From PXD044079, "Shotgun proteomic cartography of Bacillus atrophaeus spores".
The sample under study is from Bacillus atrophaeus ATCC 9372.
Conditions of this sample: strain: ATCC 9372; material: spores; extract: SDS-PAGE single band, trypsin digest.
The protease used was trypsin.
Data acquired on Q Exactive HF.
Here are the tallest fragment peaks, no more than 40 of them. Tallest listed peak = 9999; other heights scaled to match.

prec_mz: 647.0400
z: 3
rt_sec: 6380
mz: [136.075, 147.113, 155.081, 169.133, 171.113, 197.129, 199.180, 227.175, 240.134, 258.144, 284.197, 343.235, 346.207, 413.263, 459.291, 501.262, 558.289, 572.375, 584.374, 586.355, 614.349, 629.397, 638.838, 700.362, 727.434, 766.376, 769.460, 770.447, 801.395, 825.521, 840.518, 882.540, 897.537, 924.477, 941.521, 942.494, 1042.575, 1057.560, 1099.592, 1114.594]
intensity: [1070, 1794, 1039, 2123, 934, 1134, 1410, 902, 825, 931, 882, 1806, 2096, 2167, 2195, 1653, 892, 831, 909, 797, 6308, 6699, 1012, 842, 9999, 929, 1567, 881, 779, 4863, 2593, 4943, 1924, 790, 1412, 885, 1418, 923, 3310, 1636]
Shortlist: {"KGDTVIILGC[Carbamidomethyl]GPVGLLAQK": 0.99}
Modifications: carbamidomethylation on C10; Molecular formula: C86H151N23O25S; Precursor error: +0.5 ppm; Backbone bonds with an ion: 13 of 18; Protein match: Probable NAD alcohol dehydrogenase (BATR1942_01965, A0ABN3Z5W8); Protein's organism: Bacillus atrophaeus; Observed mass: 1938.098 Da; Order not fixed by the main ion series: K1-T4, P12-V13, A17-Q18
Labelled peaks: 147.113 y1+, 346.207 y3+, 459.291 y4+, 572.375 y5+, 629.397 y6+, 825.521 y8+, 413.263 y8++, 882.540 y9+, 1042.575 y10+, 1099.592 y11+, 769.460 y15++, 501.262 b5+, 614.349 b6+, 727.434 b7+, 840.518 b8+, 897.537 b9+, 1057.560 b10+, 1114.594 b11+, 258.144 y2-NH3+, 586.355 a6+, 155.081 GP internal, 169.133 PV-CO internal, 171.113 LG internal, 197.129 PV internal, 199.180 II-CO internal, 227.175 II internal, 284.197 ILG internal